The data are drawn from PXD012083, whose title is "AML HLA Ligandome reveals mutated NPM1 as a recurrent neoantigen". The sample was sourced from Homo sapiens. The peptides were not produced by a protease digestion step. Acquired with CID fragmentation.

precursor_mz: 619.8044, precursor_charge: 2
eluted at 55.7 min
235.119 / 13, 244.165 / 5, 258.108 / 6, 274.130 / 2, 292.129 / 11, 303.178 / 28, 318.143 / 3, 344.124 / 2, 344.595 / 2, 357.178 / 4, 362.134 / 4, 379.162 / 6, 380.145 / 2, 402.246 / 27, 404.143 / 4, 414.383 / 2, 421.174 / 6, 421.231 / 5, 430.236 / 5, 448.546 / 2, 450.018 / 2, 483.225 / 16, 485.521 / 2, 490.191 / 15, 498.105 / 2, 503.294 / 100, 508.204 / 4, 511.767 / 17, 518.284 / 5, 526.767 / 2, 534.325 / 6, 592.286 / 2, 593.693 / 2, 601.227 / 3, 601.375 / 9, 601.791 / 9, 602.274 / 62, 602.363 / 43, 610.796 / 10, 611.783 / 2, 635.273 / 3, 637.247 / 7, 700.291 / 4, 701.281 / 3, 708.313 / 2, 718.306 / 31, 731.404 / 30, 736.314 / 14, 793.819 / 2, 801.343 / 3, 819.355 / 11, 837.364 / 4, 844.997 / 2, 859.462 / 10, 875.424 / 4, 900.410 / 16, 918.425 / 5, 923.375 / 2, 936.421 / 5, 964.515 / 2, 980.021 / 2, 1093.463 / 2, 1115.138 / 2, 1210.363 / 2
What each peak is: 303.178 -> y2 +QR, 402.246 -> y3 +V, 503.294 -> y4 +T, 602.363 -> y5 +V, 731.404 -> y6 +E, 859.462 -> y7 +Q, 430.236 -> y7++, 511.767 -> y8++ +Y, 380.145 -> b3 +ESY, 508.204 -> b4 +Q, 637.247 -> b5 +E, 736.314 -> b6 +V, 837.364 -> b7 +T, 421.231 -> y7-H2O++, 362.134 -> b3-H2O, 490.191 -> b4-H2O, 718.306 -> b6-H2O, 819.355 -> b7-H2O, 918.425 -> b8-H2O, 610.796 -> p-H2O++, 258.108 -> int(QE), 292.129 -> int(YQ), 357.178 -> int(QEV), 379.162 -> int(SYQ), 421.174 -> int(YQE)
Peptide candidates:
- ESYQEVTVQR, probability 99%
Mods: none
Molecular formula: C52H83N15O20
Theoretical neutral mass: 1237.5939 Da
Error: +0.3 ppm
Explained intensity: 65%
Cleavages seen: 7 of 9
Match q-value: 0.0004
Source protein: Protein zer-1 homolog (ZER1, Q7Z7L7)
Species: Homo sapiens
Order taken from the database: E1-S2, Q9-R10